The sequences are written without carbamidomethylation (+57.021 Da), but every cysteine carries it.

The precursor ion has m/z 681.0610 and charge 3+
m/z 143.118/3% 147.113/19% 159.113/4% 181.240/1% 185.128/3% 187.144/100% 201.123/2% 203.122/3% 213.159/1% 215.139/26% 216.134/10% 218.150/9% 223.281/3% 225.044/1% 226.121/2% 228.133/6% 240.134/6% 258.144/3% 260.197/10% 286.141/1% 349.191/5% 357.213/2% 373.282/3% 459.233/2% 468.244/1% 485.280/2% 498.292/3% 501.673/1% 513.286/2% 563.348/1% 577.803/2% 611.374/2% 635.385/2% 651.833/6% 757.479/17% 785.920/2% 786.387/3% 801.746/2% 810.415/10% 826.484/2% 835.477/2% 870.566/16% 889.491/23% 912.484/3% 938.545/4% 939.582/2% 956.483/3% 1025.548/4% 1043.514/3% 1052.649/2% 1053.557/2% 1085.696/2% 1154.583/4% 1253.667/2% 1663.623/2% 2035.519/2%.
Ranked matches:
1. KEVQWDGISKIGDIVLLK [0.99]
Theoretical neutral mass: 2040.1619 Da | Mass error: -0.4 ppm | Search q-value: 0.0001 | Source protein: Zinc-ribbon domain-containing protein (NVIE_024670, A0A060HTD4) | Residues: 195-212 | Organism: Nitrososphaera viennensis | Neutral mass: 2040.161 Da | Residues the ladder does not order: K1-E2, Q4-I8, G12-V15
Annotation:
- y3++, 187.144
- y1, 147.113
- y7, 757.479
- y8, 870.566
- int(SK), 216.134
- y2, 260.197
- b2-H2O, 240.134
- int(VQ), 228.133
- b10-NH3, 1154.583
- b8, 956.483
- b9, 1043.514
- b2, 258.144
- y3, 373.282
- int(IS), 201.123
- y10, 1085.696
- b3, 357.213
- b4-NH3, 468.244
- int(IV), 213.159
- int(DGI), 286.141

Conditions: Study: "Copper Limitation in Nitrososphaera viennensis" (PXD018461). The sample comes from Nitrososphaera viennensis EN76. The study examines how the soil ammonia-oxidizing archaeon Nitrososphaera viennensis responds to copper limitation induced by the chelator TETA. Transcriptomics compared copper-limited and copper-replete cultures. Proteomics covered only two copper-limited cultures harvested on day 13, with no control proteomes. Sample conditions: strain: EN76; material: cells; treatment: copper limitation (TETA chelator); time: 13 days; extract: TRIzol protein extract. Protease for the digest: trypsin. Measurements were performed with Q Exactive Plus as the instrument. Multiply charged fragments may be listed at their singly charged m/z, since the data were charge-deconvoluted.